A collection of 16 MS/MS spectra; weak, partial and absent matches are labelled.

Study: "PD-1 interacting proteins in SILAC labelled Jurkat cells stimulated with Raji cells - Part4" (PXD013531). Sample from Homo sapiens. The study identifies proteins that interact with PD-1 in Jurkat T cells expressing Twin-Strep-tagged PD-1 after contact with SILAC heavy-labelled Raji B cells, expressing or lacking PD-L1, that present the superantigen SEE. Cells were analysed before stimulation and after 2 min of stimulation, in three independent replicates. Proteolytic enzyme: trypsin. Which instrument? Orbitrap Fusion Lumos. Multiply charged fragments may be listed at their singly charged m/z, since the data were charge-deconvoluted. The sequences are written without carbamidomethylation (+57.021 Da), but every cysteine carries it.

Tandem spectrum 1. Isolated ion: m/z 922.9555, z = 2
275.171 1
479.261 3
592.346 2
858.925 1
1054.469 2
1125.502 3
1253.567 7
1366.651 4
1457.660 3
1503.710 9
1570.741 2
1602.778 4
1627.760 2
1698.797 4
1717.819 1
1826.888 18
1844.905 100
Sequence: KDWLFDMVTTWFGAK (low)
Peak labels:
275.171 1 y3
479.261 3 ?
592.346 2 ?
858.925 1 ?
1054.469 2 ?
1125.502 3 ?
1253.567 7 ?
1366.651 4 ?
1457.660 3 ?
1503.710 9 ?
1570.741 2 b12
1602.778 4 ?
1627.760 2 b13
1698.797 4 b14
1717.819 1 ?
1826.888 18 ?
1844.905 100 precursor

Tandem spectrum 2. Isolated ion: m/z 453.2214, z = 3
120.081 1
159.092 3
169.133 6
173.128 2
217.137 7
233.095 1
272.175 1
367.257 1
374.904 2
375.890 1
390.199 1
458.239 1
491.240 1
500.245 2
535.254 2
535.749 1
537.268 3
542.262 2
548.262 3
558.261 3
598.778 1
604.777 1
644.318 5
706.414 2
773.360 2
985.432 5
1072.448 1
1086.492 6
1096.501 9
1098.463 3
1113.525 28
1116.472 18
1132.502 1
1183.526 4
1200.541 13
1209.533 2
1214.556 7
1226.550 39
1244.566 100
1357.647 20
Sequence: no confident match

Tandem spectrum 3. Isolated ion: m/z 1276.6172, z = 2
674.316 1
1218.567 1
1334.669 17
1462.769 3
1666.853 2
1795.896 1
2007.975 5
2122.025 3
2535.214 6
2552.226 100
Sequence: ITSENPDEGFKPSSGTVQELNFR (high)
Peak labels:
674.316 1 int(PDEGFK)
1218.567 1 b11
1334.669 17 y12
1462.769 3 y13
1666.853 2 y15
1795.896 1 y16
2007.975 5 y18
2122.025 3 y19
2535.214 6 ?
2552.226 100 precursor

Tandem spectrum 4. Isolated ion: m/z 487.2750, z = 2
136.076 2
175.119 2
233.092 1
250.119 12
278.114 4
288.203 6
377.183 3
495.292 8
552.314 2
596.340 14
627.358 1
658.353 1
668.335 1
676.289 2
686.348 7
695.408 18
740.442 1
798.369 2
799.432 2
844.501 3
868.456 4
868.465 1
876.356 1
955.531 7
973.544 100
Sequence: ESLRAELR (high)
Peak labels:
136.076 2 ?
175.119 2 y1
233.092 1 ?
250.119 12 ?
278.114 4 ?
288.203 6 y2
377.183 3 ?
495.292 8 ?
552.314 2 ?
596.340 14 ?
627.358 1 y5-17
658.353 1 a6
668.335 1 b6-18
676.289 2 ?
686.348 7 b6
695.408 18 ?
740.442 1 y6-17
798.369 2 ?
799.432 2 b7
844.501 3 y7
868.456 4 ?
868.465 1 ?
876.356 1 ?
955.531 7 ?
973.544 100 precursor

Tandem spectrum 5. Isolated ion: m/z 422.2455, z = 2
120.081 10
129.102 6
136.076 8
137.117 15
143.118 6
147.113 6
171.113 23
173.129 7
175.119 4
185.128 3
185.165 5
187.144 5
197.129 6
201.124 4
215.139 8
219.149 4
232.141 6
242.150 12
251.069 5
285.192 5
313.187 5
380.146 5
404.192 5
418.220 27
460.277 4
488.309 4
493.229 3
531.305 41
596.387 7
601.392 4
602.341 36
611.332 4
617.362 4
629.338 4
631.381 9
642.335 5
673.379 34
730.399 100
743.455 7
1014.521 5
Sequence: LGAALWGR (very high)
Peak labels:
120.081 10 ?
129.102 6 ?
136.076 8 ?
137.117 15 ?
143.118 6 a2
147.113 6 ?
171.113 23 b2
173.129 7 ?
175.119 4 y1
185.128 3 int(AL)
185.165 5 ?
187.144 5 ?
197.129 6 ?
201.124 4 ?
215.139 8 ?
219.149 4 ?
232.141 6 y2
242.150 12 b3
251.069 5 ?
285.192 5 a4
313.187 5 b4
380.146 5 ?
404.192 5 ?
418.220 27 y3
460.277 4 ?
488.309 4 ?
493.229 3 ?
531.305 41 y4
596.387 7 ?
601.392 4 ?
602.341 36 y5
611.332 4 ?
617.362 4 ?
629.338 4 ?
631.381 9 ?
642.335 5 ?
673.379 34 y6
730.399 100 y7
743.455 7 ?
1014.521 5 ?

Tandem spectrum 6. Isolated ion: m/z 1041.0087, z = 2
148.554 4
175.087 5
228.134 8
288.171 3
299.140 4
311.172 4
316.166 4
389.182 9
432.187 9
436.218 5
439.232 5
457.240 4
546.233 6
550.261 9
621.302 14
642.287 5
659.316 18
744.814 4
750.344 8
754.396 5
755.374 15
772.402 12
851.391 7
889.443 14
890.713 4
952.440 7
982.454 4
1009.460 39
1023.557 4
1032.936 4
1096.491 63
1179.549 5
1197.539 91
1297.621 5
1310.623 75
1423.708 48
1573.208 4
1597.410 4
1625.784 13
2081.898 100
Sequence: DDPRASSPNRTIQQENPR (low)
Peak labels:
148.554 4 ?
175.087 5 ?
228.134 8 ?
288.171 3 ?
299.140 4 ?
311.172 4 ?
316.166 4 ?
389.182 9 ?
432.187 9 ?
436.218 5 ?
439.232 5 ?
457.240 4 ?
546.233 6 ?
550.261 9 ?
621.302 14 ?
642.287 5 b6
659.316 18 ?
744.814 4 ?
750.344 8 ?
754.396 5 ?
755.374 15 y13-17^2
772.402 12 ?
851.391 7 ?
889.443 14 ?
890.713 4 ?
952.440 7 ?
982.454 4 ?
1009.460 39 ?
1023.557 4 ?
1032.936 4 ?
1096.491 63 ?
1179.549 5 b11-18
1197.539 91 b11
1297.621 5 ?
1310.623 75 b12
1423.708 48 ?
1573.208 4 ?
1597.410 4 ?
1625.784 13 ?
2081.898 100 ?

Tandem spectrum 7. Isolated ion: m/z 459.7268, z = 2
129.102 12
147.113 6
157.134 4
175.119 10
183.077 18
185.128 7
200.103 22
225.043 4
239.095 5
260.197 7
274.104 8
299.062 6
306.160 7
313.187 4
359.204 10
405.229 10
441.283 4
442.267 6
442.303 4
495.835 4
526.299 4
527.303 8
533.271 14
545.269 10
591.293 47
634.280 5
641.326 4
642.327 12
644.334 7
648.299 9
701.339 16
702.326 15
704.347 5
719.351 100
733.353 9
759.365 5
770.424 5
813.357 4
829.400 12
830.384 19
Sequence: AQQGEVMR (very high)
Peak labels:
129.102 12 ?
147.113 6 ?
157.134 4 ?
175.119 10 y1
183.077 18 b2-17
185.128 7 ?
200.103 22 b2
225.043 4 ?
239.095 5 ?
260.197 7 ?
274.104 8 ?
299.062 6 ?
306.160 7 y2
313.187 4 ?
359.204 10 ?
405.229 10 y3
441.283 4 ?
442.267 6 ?
442.303 4 ?
495.835 4 ?
526.299 4 ?
527.303 8 ?
533.271 14 ?
545.269 10 ?
591.293 47 y5
634.280 5 ?
641.326 4 ?
642.327 12 ?
644.334 7 ?
648.299 9 ?
701.339 16 y6-18
702.326 15 y6-17
704.347 5 ?
719.351 100 y6
733.353 9 ?
759.365 5 ?
770.424 5 ?
813.357 4 ?
829.400 12 y7-18
830.384 19 y7-17

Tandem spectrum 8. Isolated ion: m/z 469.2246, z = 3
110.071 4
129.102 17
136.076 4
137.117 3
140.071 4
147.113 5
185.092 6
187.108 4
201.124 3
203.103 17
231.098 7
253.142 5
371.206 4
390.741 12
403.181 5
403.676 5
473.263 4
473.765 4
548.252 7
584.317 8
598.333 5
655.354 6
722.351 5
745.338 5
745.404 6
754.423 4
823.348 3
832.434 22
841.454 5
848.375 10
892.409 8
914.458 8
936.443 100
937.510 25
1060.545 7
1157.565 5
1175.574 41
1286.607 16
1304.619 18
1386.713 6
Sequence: TEDDLSFHKGEK (very high)
Peak labels:
110.071 4 Imm-H
129.102 17 y1-18
136.076 4 ?
137.117 3 ?
140.071 4 ?
147.113 5 y1
185.092 6 ?
187.108 4 ?
201.124 3 ?
203.103 17 a2
231.098 7 b2
253.142 5 ?
371.206 4 ?
390.741 12 ?
403.181 5 ?
403.676 5 ?
473.263 4 y8^2
473.765 4 y8^2+i
548.252 7 ?
584.317 8 ?
598.333 5 y5
655.354 6 ?
722.351 5 ?
745.338 5 ?
745.404 6 y6
754.423 4 ?
823.348 3 ?
832.434 22 y7
841.454 5 ?
848.375 10 ?
892.409 8 ?
914.458 8 ?
936.443 100 ?
937.510 25 ?
1060.545 7 y9
1157.565 5 y10-18
1175.574 41 y10
1286.607 16 y11-18
1304.619 18 y11
1386.713 6 ?

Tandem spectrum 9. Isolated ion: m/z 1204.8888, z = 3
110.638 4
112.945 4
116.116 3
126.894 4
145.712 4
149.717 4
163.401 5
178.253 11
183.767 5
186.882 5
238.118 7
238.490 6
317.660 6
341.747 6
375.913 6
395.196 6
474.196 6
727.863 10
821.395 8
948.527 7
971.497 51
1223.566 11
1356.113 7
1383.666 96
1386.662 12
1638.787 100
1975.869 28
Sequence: [Acetyl]-AEPSAATQSHSISSSSFGAEPSAPGGGGSPGACPALGTK (low)
Peak labels:
110.638 4 ?
112.945 4 ?
116.116 3 ?
126.894 4 ?
145.712 4 ?
149.717 4 ?
163.401 5 ?
178.253 11 ?
183.767 5 ?
186.882 5 ?
238.118 7 ?
238.490 6 ?
317.660 6 ?
341.747 6 ?
375.913 6 ?
395.196 6 ?
474.196 6 ?
727.863 10 y17^2
821.395 8 ?
948.527 7 ?
971.497 51 y10
1223.566 11 ?
1356.113 7 y30-17^2
1383.666 96 y16
1386.662 12 ?
1638.787 100 y19
1975.869 28 ?

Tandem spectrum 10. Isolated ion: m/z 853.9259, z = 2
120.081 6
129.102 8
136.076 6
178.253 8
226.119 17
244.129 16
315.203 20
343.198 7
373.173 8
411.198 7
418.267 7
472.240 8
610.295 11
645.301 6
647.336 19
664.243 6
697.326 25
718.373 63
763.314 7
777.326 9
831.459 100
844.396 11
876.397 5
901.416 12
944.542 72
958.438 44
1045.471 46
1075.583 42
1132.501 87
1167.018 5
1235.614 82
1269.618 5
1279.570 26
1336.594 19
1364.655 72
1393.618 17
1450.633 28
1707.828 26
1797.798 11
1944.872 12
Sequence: VSGVECMIIANDATVK (very high)
Peak labels:
120.081 6 ?
129.102 8 y1-18
136.076 6 ?
178.253 8 ?
226.119 17 b3-18
244.129 16 b3
315.203 20 a4
343.198 7 b4
373.173 8 int(SGVE)
411.198 7 ?
418.267 7 y4
472.240 8 b5
610.295 11 ?
645.301 6 ?
647.336 19 y6
664.243 6 ?
697.326 25 ?
718.373 63 y7
763.314 7 b7
777.326 9 ?
831.459 100 y8
844.396 11 ?
876.397 5 b8
901.416 12 ?
944.542 72 y9
958.438 44 ?
1045.471 46 ?
1075.583 42 y10
1132.501 87 ?
1167.018 5 ?
1235.614 82 y11
1269.618 5 ?
1279.570 26 ?
1336.594 19 ?
1364.655 72 y12
1393.618 17 ?
1450.633 28 ?
1707.828 26 ?
1797.798 11 ?
1944.872 12 ?

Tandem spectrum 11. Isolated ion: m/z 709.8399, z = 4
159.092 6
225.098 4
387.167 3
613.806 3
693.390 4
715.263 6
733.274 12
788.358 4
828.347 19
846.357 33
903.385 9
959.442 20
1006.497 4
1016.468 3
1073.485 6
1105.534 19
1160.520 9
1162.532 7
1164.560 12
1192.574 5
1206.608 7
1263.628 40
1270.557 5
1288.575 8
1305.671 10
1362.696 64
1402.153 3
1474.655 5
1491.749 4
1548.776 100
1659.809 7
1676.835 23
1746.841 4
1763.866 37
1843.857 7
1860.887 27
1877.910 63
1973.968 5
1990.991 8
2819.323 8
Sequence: M[Oxidation]PSKSLSNLSVTTGANESGSVPEGWER (low)
Peak labels:
159.092 6 Imm-W
225.098 4 ?
387.167 3 ?
613.806 3 ?
693.390 4 ?
715.263 6 ?
733.274 12 ?
788.358 4 y15^2
828.347 19 ?
846.357 33 ?
903.385 9 ?
959.442 20 y8
1006.497 4 ?
1016.468 3 y9
1073.485 6 ?
1105.534 19 ?
1160.520 9 ?
1162.532 7 ?
1164.560 12 ?
1192.574 5 ?
1206.608 7 ?
1263.628 40 ?
1270.557 5 ?
1288.575 8 ?
1305.671 10 ?
1362.696 64 b13
1402.153 3 ?
1474.655 5 y14
1491.749 4 ?
1548.776 100 ?
1659.809 7 ?
1676.835 23 ?
1746.841 4 ?
1763.866 37 ?
1843.857 7 ?
1860.887 27 b19-17
1877.910 63 b19
1973.968 5 ?
1990.991 8 ?
2819.323 8 ?

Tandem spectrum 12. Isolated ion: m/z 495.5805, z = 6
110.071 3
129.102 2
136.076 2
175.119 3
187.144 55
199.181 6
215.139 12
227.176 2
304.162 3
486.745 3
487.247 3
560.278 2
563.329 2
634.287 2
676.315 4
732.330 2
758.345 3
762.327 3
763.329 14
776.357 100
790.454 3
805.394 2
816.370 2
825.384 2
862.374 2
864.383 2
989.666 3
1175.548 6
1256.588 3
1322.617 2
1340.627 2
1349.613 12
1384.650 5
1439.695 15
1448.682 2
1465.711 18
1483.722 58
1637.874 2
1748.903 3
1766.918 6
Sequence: TVMIDESLSSDDPDSYVTLTVVRSPGGK (low)
Peak labels:
110.071 3 ?
129.102 2 y1-18
136.076 2 Imm-Y
175.119 3 ?
187.144 55 ?
199.181 6 ?
215.139 12 ?
227.176 2 ?
304.162 3 ?
486.745 3 ?
487.247 3 ?
560.278 2 b5
563.329 2 ?
634.287 2 ?
676.315 4 ?
732.330 2 ?
758.345 3 b7-18
762.327 3 ?
763.329 14 ?
776.357 100 b7
790.454 3 ?
805.394 2 ?
816.370 2 ?
825.384 2 ?
862.374 2 ?
864.383 2 ?
989.666 3 ?
1175.548 6 ?
1256.588 3 ?
1322.617 2 ?
1340.627 2 ?
1349.613 12 ?
1384.650 5 y26^2
1439.695 15 ?
1448.682 2 ?
1465.711 18 ?
1483.722 58 ?
1637.874 2 ?
1748.903 3 ?
1766.918 6 ?

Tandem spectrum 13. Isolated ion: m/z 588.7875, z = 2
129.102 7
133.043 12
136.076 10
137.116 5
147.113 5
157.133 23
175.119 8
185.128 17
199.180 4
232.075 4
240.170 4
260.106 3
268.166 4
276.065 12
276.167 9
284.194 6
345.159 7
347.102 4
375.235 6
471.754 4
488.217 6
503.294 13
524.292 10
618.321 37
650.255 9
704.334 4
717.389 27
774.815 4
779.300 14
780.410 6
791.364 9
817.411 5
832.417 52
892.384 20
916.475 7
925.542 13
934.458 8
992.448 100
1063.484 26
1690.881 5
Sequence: LACDVDQVTR (very high)
Peak labels:
129.102 7 ?
133.043 12 Imm-C(cam)
136.076 10 ?
137.116 5 ?
147.113 5 ?
157.133 23 a2
175.119 8 y1
185.128 17 b2
199.180 4 ?
232.075 4 int(AC)
240.170 4 ?
260.106 3 ?
268.166 4 ?
276.065 12 int(CD)
276.167 9 y2
284.194 6 ?
345.159 7 b3
347.102 4 int(ACD)
375.235 6 y3
471.754 4 ?
488.217 6 y8-17^2
503.294 13 y4
524.292 10 ?
618.321 37 y5
650.255 9 ?
704.334 4 ?
717.389 27 y6
774.815 4 ?
779.300 14 ?
780.410 6 ?
791.364 9 ?
817.411 5 ?
832.417 52 y7
892.384 20 ?
916.475 7 ?
925.542 13 ?
934.458 8 ?
992.448 100 y8
1063.484 26 y9
1690.881 5 ?

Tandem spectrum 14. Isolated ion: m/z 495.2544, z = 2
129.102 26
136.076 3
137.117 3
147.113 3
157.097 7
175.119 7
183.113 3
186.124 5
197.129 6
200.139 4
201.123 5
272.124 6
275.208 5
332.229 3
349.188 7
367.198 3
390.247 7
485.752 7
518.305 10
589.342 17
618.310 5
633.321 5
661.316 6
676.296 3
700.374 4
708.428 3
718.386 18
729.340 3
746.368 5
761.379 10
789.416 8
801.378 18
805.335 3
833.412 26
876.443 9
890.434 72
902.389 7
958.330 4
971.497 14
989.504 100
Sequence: EVNETNKR (moderate)
Peak labels:
129.102 26 ?
136.076 3 ?
137.117 3 ?
147.113 3 ?
157.097 7 ?
175.119 7 y1
183.113 3 ?
186.124 5 ?
197.129 6 ?
200.139 4 ?
201.123 5 a2
272.124 6 ?
275.208 5 ?
332.229 3 ?
349.188 7 ?
367.198 3 ?
390.247 7 ?
485.752 7 ?
518.305 10 y4
589.342 17 ?
618.310 5 ?
633.321 5 ?
661.316 6 ?
676.296 3 ?
700.374 4 ?
708.428 3 ?
718.386 18 ?
729.340 3 ?
746.368 5 ?
761.379 10 y6
789.416 8 ?
801.378 18 ?
805.335 3 ?
833.412 26 ?
876.443 9 ?
890.434 72 ?
902.389 7 ?
958.330 4 ?
971.497 14 ?
989.504 100 precursor

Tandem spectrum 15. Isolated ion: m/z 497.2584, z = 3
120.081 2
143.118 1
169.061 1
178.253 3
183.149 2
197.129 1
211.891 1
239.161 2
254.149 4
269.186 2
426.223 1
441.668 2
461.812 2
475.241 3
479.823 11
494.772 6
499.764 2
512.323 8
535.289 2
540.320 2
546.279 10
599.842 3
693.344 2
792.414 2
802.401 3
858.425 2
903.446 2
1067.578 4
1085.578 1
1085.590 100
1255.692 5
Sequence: REIPATSRSSEEK (high)
Peak labels:
120.081 2 ?
143.118 1 ?
169.061 1 ?
178.253 3 ?
183.149 2 ?
197.129 1 ?
211.891 1 ?
239.161 2 ?
254.149 4 ?
269.186 2 ?
426.223 1 ?
441.668 2 ?
461.812 2 ?
475.241 3 ?
479.823 11 ?
494.772 6 ?
499.764 2 b9^2
512.323 8 ?
535.289 2 ?
540.320 2 ?
546.279 10 y10^2
599.842 3 ?
693.344 2 ?
792.414 2 ?
802.401 3 ?
858.425 2 ?
903.446 2 ?
1067.578 4 b10-18
1085.578 1 b10
1085.590 100 ?
1255.692 5 ?

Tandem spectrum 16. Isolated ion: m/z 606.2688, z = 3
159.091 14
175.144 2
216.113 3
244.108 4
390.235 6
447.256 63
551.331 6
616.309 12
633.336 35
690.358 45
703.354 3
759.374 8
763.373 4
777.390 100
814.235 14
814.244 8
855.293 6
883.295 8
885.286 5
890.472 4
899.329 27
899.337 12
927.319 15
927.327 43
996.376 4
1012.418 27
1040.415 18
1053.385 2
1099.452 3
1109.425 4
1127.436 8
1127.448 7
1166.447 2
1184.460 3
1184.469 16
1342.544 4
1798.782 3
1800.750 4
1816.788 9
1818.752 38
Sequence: DEDMLCYLM[Oxidation]NLEVR (low)
Peak labels:
159.091 14 ?
175.144 2 ?
216.113 3 ?
244.108 4 ?
390.235 6 ?
447.256 63 ?
551.331 6 ?
616.309 12 ?
633.336 35 ?
690.358 45 ?
703.354 3 ?
759.374 8 y6-18
763.373 4 ?
777.390 100 y6
814.235 14 ?
814.244 8 ?
855.293 6 ?
883.295 8 ?
885.286 5 ?
890.472 4 y7
899.329 27 a7
899.337 12 ?
927.319 15 b7
927.327 43 ?
996.376 4 ?
1012.418 27 a8
1040.415 18 b8
1053.385 2 ?
1099.452 3 ?
1109.425 4 ?
1127.436 8 ?
1127.448 7 ?
1166.447 2 ?
1184.460 3 ?
1184.469 16 ?
1342.544 4 ?
1798.782 3 ?
1800.750 4 ?
1816.788 9 precursor
1818.752 38 ?